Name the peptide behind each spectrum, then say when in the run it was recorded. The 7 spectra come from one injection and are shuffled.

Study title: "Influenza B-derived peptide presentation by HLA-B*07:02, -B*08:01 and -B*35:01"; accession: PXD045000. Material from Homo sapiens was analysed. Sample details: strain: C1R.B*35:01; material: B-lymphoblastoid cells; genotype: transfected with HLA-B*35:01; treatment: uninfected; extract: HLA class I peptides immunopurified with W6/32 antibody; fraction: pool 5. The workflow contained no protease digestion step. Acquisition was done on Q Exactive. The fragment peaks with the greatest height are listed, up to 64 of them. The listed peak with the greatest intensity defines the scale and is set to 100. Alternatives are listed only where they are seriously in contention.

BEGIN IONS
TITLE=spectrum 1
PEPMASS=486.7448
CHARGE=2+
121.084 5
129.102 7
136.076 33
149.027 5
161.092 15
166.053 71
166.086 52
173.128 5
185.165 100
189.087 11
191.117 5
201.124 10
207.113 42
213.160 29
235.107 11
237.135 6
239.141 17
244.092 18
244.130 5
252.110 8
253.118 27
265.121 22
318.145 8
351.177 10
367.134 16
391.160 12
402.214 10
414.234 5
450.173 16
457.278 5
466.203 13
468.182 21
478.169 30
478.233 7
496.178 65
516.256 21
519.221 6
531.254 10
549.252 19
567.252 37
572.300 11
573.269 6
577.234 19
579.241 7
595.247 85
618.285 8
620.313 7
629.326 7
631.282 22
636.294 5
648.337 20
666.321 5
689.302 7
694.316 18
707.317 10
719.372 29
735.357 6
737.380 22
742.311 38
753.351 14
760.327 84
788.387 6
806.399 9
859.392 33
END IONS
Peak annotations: 166.086 -> y1 +F; 402.214 -> y3 +HV; 516.256 -> y5 +GG; 631.282 -> y6 +D; 760.327 -> y7 +E; 859.392 -> y8 +V; 213.160 -> b2 +IV; 742.311 -> y7-H2O; 185.165 -> a2; 478.233 -> precursor-NH3²⁺; 252.110 -> internal GGH; 351.177 -> internal GGHV; 367.134 -> internal DGGH
Call: IVEDGGHVF, 0.99
Likely co-fragmented peptide: AYDKAVASF/2 at m/z 486.25, with 235.107 -> b2; 253.118 -> y2; 648.337 -> b6; 719.372 -> b7; 737.380 -> y7; 806.399 -> b8
tR = 37.4 min

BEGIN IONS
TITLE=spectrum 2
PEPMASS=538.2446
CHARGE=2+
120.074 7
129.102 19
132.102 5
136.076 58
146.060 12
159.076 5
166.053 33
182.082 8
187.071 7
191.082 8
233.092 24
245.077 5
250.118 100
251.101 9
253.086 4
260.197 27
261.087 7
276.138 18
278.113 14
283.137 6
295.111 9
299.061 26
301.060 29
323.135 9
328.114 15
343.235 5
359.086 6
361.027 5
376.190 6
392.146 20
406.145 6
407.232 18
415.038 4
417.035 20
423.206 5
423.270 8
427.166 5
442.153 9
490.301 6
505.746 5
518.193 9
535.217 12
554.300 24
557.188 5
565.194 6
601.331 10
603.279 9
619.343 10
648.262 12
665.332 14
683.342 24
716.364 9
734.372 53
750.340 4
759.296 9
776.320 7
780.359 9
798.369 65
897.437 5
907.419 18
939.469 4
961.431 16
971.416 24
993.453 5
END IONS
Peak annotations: 132.102 -> y1 +L; 260.197 -> y2 +K; 407.232 -> y3 +M(+15.99); 554.300 -> y4 +F; 683.342 -> y5 +E; 798.369 -> y6 +D; 961.431 -> y7 +Y; 278.113 -> b2 +NY; 343.235 -> y3-CH4SO; 490.301 -> y4-CH4SO; 619.343 -> y5-CH4SO; 665.332 -> y5-H2O; 734.372 -> y6-CH4SO; 780.359 -> y6-H2O; 897.437 -> y7-CH4SO; 261.087 -> b2-NH3; 250.118 -> a2; 245.077 -> internal DE; 276.138 -> internal M(+15.99)K; 295.111 -> internal FM(+15.99); 392.146 -> internal DEF; 423.206 -> internal FM(+15.99)K; 136.076 -> imm. Y
Call: NYDEFM(+15.99)KL, 0.99
tR = 43.9 min

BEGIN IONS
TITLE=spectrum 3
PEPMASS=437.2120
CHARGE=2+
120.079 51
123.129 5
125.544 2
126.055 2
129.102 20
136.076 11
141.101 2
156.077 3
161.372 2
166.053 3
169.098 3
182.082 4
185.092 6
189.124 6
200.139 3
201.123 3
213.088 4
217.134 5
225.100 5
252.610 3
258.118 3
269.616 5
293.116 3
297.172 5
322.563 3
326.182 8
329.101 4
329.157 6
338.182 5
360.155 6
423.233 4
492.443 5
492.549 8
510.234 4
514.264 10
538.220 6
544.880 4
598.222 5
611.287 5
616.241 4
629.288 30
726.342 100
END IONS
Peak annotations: 189.124 -> y2 +GL; 326.182 -> y3 +H; 514.264 -> y5 +TS; 629.288 -> y6 +D; 726.342 -> y7 +P; 360.155 -> b3 +FPD; 217.134 -> a2; 185.092 -> internal PD-CO; 213.088 -> internal PD; 225.100 -> internal SH; 120.079 -> imm. F
Call: FPDTSHGL, 0.99
tR = 37.1 min

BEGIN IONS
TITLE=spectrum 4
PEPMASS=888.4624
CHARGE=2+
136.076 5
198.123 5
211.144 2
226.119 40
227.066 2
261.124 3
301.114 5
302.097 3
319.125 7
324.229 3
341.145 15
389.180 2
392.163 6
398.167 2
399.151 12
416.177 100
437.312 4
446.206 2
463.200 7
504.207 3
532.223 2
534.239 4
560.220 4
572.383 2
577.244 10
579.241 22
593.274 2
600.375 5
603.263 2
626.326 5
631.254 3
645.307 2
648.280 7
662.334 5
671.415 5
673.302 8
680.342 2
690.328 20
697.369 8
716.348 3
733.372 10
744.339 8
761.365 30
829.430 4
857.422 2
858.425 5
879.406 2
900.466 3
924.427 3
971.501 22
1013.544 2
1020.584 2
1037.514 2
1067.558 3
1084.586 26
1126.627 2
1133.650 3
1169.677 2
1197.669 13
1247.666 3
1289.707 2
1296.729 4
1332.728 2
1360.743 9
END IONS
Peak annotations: 319.125 -> y3 +QDG; 416.177 -> y4 +P; 579.241 -> y5 +Y; 463.200 -> b4; 534.239 -> b5 +A; 648.280 -> b6 +N; 761.365 -> b7 +I; 858.425 -> b8 +P; 971.501 -> b9 +L; 1084.586 -> b10 +L; 1197.669 -> b11 +L; 1360.743 -> b12 +Y; 301.114 -> y3-H2O; 302.097 -> y3-NH3; 398.167 -> y4-H2O; 399.151 -> y4-NH3; 631.254 -> b6-NH3; 697.369 -> b7-CH4SO; 744.339 -> b7-NH3; 1020.584 -> b10-CH4SO; 1067.558 -> b10-NH3; 1296.729 -> b12-CH4SO; 733.372 -> a7; 1169.677 -> a11; 198.123 -> internal PQ-CO; 211.144 -> internal IP; 226.119 -> internal PQ; 261.124 -> internal YP; 324.229 -> internal IPL; 341.145 -> internal PQD; 389.180 -> internal YPQ; 392.163 -> internal PFM(+15.99); 437.312 -> internal IPLL; 446.206 -> internal M(+15.99)ANI; 504.207 -> internal YPQD; 577.244 -> internal PFM(+15.99)AN; 600.375 -> internal PLLLY; 690.328 -> internal PFM(+15.99)ANI; 136.076 -> imm. Y
Call: APFM(+15.99)ANIPLLLYPQDG, 0.99
tR = 76.8 min

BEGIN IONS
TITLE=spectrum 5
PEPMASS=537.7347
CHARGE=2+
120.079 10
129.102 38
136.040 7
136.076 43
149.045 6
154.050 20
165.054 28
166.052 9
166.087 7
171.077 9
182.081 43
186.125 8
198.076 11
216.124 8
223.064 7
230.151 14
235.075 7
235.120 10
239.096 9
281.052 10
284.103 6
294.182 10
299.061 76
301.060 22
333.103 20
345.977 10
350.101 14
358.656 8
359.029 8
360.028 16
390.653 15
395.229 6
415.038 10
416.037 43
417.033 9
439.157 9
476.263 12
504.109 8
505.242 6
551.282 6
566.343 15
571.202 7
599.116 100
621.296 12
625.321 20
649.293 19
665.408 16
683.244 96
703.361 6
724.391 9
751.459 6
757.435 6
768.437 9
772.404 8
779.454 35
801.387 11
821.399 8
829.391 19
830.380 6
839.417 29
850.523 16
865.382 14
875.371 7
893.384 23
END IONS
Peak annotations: 182.081 -> y1 +Y; 683.244 -> b6; 390.653 -> b7²⁺ +P; 893.384 -> b8 +L; 875.371 -> b8-H2O; 865.382 -> a8; 439.157 -> internal HEDG; 136.076 -> imm. Y
Call: M(+15.99)PHEDGPLY, 0.99
tR = 31.4 min

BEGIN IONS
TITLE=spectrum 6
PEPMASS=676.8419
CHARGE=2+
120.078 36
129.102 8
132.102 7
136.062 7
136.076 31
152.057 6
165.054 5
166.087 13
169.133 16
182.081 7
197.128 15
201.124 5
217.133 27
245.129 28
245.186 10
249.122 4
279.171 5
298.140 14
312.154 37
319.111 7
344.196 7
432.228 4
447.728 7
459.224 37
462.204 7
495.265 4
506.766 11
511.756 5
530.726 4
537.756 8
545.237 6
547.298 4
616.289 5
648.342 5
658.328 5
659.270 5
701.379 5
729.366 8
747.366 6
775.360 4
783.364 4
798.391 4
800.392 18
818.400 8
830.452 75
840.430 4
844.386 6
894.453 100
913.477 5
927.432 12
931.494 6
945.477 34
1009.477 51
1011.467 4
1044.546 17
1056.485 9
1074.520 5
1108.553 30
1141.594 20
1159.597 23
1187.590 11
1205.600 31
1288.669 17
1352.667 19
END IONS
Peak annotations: 166.087 -> y1 +F; 279.171 -> y2 +I; 894.453 -> y7; 447.728 -> y7²⁺; 1009.477 -> y8 +D; 1108.553 -> y9 +V; 1205.600 -> y10 +P; 245.129 -> b2 +FP; 344.196 -> b3 +V; 459.224 -> b4 +D; 840.430 -> b7 +PQR; 537.756 -> b9²⁺ +M(+15.99)S; 1187.590 -> b10 +I; 830.452 -> y7-CH4SO; 945.477 -> y8-CH4SO; 1044.546 -> y9-CH4SO; 1141.594 -> y10-CH4SO; 1056.485 -> b9-H2O; 217.133 -> a2; 1159.597 -> a10; 1352.667 -> precursor; 169.133 -> internal PV-CO; 197.128 -> internal PV; 201.124 -> internal SI; 312.154 -> internal PVD; 616.289 -> internal PQRM(+15.99)S
Call: FPVDPQRM(+15.99)SIF, 0.99
tR = 56.5 min

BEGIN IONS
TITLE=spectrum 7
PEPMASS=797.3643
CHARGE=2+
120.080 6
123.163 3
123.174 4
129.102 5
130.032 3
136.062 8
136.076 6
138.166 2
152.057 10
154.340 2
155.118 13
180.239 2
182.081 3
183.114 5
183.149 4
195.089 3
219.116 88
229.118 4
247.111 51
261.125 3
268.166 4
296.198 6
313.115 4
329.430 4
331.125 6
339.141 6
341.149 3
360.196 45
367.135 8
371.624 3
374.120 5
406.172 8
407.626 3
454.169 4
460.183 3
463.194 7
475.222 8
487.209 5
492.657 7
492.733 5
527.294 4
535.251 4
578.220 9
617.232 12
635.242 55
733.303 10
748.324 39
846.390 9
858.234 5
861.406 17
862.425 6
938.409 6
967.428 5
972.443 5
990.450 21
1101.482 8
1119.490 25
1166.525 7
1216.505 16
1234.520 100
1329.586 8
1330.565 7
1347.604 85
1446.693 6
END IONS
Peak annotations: 182.081 -> y1 +Y; 406.172 -> y3 +HS; 463.194 -> y4 +G; 578.220 -> y5 +D; 635.242 -> y6 +G; 748.324 -> y7 +L; 861.406 -> y8 +L; 990.450 -> y9 +E; 1119.490 -> y10 +E; 1234.520 -> y11 +D; 1347.604 -> y12 +I; 247.111 -> b2 +M(+15.99)V; 360.196 -> b3 +I; 475.222 -> b4 +D; 733.303 -> b6 +EE; 846.390 -> b7 +L; 617.232 -> y6-H2O; 972.443 -> y9-H2O; 1101.482 -> y10-H2O; 1216.505 -> y11-H2O; 1329.586 -> y12-H2O; 183.114 -> b2-CH4SO; 296.198 -> b3-CH4SO; 219.116 -> a2; 195.089 -> internal GH; 229.118 -> internal ID; 367.135 -> internal GDGH; 374.120 -> internal DEE; 136.076 -> imm. Y
Call: M(+15.99)VIDEELLGDGHSY, 0.99
tR = 54.3 min